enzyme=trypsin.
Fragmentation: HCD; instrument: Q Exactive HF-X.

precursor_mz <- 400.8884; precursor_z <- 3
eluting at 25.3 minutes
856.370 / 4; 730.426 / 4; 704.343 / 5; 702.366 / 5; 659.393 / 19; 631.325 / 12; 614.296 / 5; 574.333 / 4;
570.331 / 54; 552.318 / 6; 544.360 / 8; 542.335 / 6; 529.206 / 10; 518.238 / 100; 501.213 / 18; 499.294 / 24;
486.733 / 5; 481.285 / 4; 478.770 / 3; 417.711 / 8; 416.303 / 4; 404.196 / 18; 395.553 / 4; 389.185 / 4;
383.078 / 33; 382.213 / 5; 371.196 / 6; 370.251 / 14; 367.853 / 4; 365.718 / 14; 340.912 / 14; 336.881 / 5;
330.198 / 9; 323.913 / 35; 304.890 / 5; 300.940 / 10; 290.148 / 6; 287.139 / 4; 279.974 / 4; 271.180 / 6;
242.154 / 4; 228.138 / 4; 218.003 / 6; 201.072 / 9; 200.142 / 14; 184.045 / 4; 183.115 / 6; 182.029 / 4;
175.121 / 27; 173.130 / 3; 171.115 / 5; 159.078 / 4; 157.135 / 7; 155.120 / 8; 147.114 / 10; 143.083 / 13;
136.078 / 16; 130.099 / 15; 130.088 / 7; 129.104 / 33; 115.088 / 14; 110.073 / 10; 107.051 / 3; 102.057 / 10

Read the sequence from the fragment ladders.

The 3+ precursor at m/z 400.8884 corresponds to a neutral mass of 1199.643 Da.

y series, C-terminal residue first, counted from water plus a proton (19.018):
y1 175.121: +156.103 = R
y2 290.148: +115.027 = D
y3 404.196: +114.048 = N
y4 518.238: +114.042 = N
y5 631.325: +113.087 = L/I
y6 702.366: +71.041 = A
MH+ - last y ion: 498.28 = residues left unassigned

b fragments, read from the N-terminus, starting with one proton (1.007):
b2 200.142: +199.135 = maybe A + K; order not shown
b3 271.180: +71.038 = A
b4 370.251: +99.071 = V
b5 499.294: +129.043 = E
b6 570.331: +71.037 = A

So far the sequence reads <199.135>AVEALNNDR, with masses in place of the unread parts. Mass does not tell L from I, so L stands for either.

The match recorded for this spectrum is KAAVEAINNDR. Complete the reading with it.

The gap of 199.135 is KA, calculated 199.132.
The whole peptide comes to 1199.626 Da, against 1199.643 measured.

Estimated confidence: 0.99
Fragment ions: [(102.057, "E immonium"), (115.088, "int AA-CO"), (143.083, "int AA"), (171.115, "int AV"), (175.121, "y1"), (183.115, "b2-NH3"), (200.142, "b2"), (228.138, "int IN"), (242.154, "int AAV"), (271.180, "b3"), (290.148, "y2"), (370.251, "b4"), (371.196, "int AAVE"), (404.196, "y3"), (481.285, "b5-H2O"), (499.294, "b5"), (501.213, "y4-NH3"), (518.238, "y4"), (542.335, "a6"), (552.318, "b6-H2O"), (570.331, "b6"), (614.296, "y5-NH3"), (631.325, "y5"), (702.366, "y6")]